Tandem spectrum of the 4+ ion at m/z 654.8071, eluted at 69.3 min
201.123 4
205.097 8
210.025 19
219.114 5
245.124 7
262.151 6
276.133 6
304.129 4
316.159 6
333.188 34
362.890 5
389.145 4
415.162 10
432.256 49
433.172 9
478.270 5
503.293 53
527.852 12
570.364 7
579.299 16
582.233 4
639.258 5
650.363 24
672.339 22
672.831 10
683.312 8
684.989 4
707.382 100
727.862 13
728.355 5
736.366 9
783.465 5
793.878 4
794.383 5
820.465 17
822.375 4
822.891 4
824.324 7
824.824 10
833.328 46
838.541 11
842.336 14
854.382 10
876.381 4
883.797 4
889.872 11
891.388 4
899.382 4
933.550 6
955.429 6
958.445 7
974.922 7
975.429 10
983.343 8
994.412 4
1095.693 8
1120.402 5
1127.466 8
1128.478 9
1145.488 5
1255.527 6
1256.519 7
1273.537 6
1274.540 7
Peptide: EGYTIHGNTGDQWSDLLGFAVASR and a sodium ion in place of a proton (+21.982 Da), position not fixed by the fragments
Probability correct: 90%
Observed mass: 2615.199 Da
Fragment ions: GF internal at 205.097; FA internal at 219.114; y2-NH3 at 245.124; y2 at 262.151; GFA internal at 276.133; y3-NH3 at 316.159; y3 at 333.188; y4 at 432.256; b4-H2O at 433.172; y5 at 503.293; y11++ at 579.299; y6 at 650.363; y12++ at 672.339; b6-H2O at 683.312; y19+++ at 684.989; y7 at 707.382; y13-NH3++ at 727.862; y13++ at 736.366; y14++ at 793.878; y14++ iso1 at 794.383; y8 at 820.465; b15-H2O++ at 833.328; b15++ at 842.336; b8-H2O at 854.382; b16-H2O++ at 889.872; y9 at 933.550; b17++ at 955.429; y18++ at 958.445; b18-H2O++ at 974.922; b18-H2O++ iso1 at 975.429; b11-H2O at 1127.466; b11-H2O iso1 at 1128.478; b11 at 1145.488; b12-H2O at 1255.527; b12-NH3 at 1256.519; b12 at 1273.537; b12 iso1 at 1274.540

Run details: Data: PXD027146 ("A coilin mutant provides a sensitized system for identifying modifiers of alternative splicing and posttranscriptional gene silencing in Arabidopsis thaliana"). Source species: Arabidopsis thaliana. Conditions of this sample: strain: Col-0; material: seedlings; time: 2 weeks old. The digestion used trypsin. Run on Q Exactive, fragmented with HCD.